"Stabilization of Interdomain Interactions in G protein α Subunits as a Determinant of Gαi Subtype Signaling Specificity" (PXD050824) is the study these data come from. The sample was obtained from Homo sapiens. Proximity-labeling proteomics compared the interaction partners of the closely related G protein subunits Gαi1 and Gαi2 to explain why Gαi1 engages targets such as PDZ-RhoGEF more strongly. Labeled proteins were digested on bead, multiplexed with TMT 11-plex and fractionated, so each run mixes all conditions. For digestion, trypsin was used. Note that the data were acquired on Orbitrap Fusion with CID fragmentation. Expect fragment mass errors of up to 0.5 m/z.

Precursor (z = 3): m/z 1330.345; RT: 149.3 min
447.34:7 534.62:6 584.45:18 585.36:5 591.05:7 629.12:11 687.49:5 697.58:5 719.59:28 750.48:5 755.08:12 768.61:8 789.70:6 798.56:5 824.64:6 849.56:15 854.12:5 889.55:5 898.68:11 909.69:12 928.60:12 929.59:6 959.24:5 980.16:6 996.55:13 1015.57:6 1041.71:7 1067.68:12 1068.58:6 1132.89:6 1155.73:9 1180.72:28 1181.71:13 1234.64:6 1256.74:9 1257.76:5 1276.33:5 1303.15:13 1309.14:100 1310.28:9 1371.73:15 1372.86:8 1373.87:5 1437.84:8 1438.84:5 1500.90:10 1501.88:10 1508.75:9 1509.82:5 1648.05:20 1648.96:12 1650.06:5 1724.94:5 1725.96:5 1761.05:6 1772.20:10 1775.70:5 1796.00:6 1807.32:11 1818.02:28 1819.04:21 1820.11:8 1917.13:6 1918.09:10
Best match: [TMT6plex]-FQSSAVM[Oxidation]ALQEASEAYLVGLFEDTNLC[Carbamidomethyl]AIHAK[TMT6plex] selected as M+1 (0.90)
Chemical formula: C171[13C]8H281N41[15N]2O55S2 | Theoretical neutral mass: 3987.0164 Da | Explained intensity: 83% | Species: Homo sapiens | Measured neutral mass: 3988.013 Da (M+1 peak)
Assigned peaks: y2 = 447.34; y3 = 584.45; y3 isotope = 585.36; y9^2 = 629.12; y4 = 697.58; b11^2 = 719.59; b5 = 750.48; b12^2 = 755.08; y5 = 768.61; y12^2 = 824.64; b6 = 849.56; b15^2 = 898.68; y14^2 = 909.69; y6 = 928.60; y6 isotope = 929.59; y15^2 = 959.24; b16^2 = 980.16; b7 = 996.55; y16^2 = 1015.57; y7 = 1041.71; b8 = 1067.68; b8 isotope = 1068.58; y8 = 1155.73; b9 = 1180.72; b9 isotope = 1181.71; y9 = 1256.74; y9 isotope = 1257.76; y21^2 = 1276.33; b22^2 = 1309.14; y10 = 1371.73; y10 isotope = 1372.86; b11 = 1437.84; b11 isotope = 1438.84; y11 = 1500.90; y11 isotope = 1501.88; b12 = 1508.75; b12 isotope = 1509.82; y12 = 1648.05; y12 isotope = 1648.96; b14 = 1724.94; b14 isotope = 1725.96; y13 = 1761.05; b15 = 1796.00; b31^2 = 1807.32; y14 = 1818.02; y14 isotope = 1819.04; y15 = 1917.13